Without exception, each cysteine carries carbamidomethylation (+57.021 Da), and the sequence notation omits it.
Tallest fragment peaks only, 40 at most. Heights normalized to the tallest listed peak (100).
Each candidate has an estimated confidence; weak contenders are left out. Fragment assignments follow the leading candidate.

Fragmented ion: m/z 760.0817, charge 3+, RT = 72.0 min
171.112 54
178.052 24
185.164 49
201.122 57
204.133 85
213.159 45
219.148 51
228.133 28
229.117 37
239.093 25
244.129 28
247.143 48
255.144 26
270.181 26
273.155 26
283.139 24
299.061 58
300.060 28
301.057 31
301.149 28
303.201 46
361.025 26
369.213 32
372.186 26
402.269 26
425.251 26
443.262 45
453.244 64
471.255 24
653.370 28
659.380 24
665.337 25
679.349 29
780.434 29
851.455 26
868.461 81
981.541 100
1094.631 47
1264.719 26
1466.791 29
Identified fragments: 204.133 (y2 +GK), 303.201 (y3 +V), 402.269 (y4 +V), 653.370 (y6 +NH), 868.461 (y8 +TN), 981.541 (y9 +I), 1094.631 (y10 +I), 1466.791 (y14), 171.112 (b2 +GL), 228.133 (b3 +G), 372.186 (b5 +SG), 471.255 (b6 +V), 453.244 (b6-18), 443.262 (a6), 185.164 (internal VI-28), 201.122 (internal VE-28), 213.159 (internal VI), 229.117 (internal VE), 244.129 (internal SGV), 270.181 (internal GVI), 301.149 (internal GSGV)
Proposed sequence: GLGSGVIVESN(+0.98)GLIITNNHVVGK
Match probability: 95%
PTMs: deamidation on N11 | Formula: C99H168N28O33 | Calculated monoisotopic mass: 2277.2329 Da | Error: -4.2 ppm | Intensity explained: 62% | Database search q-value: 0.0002 | Taxon: Nitrospira moscoviensis | Observed mass: 2277.223 Da | Order taken from the database: G1-L2, S4-G5, I7-E9, S10-L13, T16-N17, N18-H19, G22-K23

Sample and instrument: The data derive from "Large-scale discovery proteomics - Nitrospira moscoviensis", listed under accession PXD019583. The sample was obtained from Nitrospira moscoviensis. The sample: run type: fraction series; strain: M-1; genome: NZ_CP011801.1; material: cells; medium: NOB mineral salts medium with nitrite; setting: membrane bioreactor, steady state; extract: soluble protein fraction, high pH reversed-phase fractionated; fraction: high pH fraction 6. Protein cleavage by trypsin. Spectra were acquired on Q Exactive.